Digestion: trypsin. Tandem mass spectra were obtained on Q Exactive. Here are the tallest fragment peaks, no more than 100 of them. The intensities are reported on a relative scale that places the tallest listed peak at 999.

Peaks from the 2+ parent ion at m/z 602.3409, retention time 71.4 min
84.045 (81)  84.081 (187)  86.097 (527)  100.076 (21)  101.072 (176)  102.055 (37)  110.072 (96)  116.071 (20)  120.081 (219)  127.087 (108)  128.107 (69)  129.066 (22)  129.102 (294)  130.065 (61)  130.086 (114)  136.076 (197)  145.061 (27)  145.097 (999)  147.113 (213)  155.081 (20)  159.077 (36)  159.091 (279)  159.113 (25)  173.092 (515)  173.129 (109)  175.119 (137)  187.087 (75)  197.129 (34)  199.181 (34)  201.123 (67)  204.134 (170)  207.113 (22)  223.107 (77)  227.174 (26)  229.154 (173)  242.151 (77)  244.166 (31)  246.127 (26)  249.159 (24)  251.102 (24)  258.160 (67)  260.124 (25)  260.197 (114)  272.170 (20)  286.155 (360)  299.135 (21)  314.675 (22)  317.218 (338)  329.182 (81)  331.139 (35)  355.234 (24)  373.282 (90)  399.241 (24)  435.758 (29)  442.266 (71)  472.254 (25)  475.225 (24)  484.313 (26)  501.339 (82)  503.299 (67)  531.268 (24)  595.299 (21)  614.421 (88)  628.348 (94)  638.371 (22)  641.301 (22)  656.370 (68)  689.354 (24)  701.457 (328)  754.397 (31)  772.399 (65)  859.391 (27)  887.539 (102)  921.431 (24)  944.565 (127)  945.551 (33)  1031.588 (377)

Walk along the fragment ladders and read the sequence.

The neutral mass calculated from the precursor m/z 602.3409 and charge 2+ is 1202.667 Da.

We read the y series from the C-terminus, starting from water plus a proton (19.018):
y1 147.113: +128.095 = K
y2 260.197: +113.084 = L/I
y3 373.282: +113.085 = L/I
y4 501.339: +128.057 = Q
y5 614.421: +113.082 = L/I
y6 701.457: +87.036 = S
y7 887.539: +186.082 = W
y8 944.565: +57.026 = G
y9 1031.588: +87.023 = S
Mass difference, last y ion to MH+: 172.09 = a gap that fits A + T (order open)

b series (read from the N-terminus; start 1.007, a proton):
b2 173.092: +172.085 = a gap that fits A + T (order open)
b3 260.124: +87.032 = S

What the steps support is [172.085 Da]SGWSLQLLK; they leave the rest open. L stands for leucine or isoleucine, which have the same mass.

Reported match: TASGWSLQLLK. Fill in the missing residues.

- TA: calculated 172.085, observed 172.085
Calculated mass 1202.666 Da; observed 1202.667 Da.

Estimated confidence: near certain
Peak labels: a_2 = 145.097, imm. L/I = 86.097, b_2 = 173.092, y_9 = 1031.588, y_6 = 701.457, y_1-H2O = 129.102, imm. W = 159.091, y_1 = 147.113, imm. K-NH3 = 84.081, imm. Q = 101.072, y_8 = 944.565, y_1-NH3 = 130.086, y_2 = 260.197, int SL-CO = 173.129, y_7 = 887.539, y_3 = 373.282, y_5 = 614.421, y_4 = 501.339, imm. Q-NH3 = 84.045, int SLQ = 329.182, int LQ = 242.151, int SLQL = 442.266, int SL = 201.123, int AS = 159.077, int SGW = 331.139, int LL-CO = 199.181, y_7-NH3++ = 435.758, int SG = 145.061, y_4-NH3 = 484.313, int LL = 227.174, b_3 = 260.124, int LQL = 355.234, b_4-H2O = 299.135, b_2-H2O = 155.081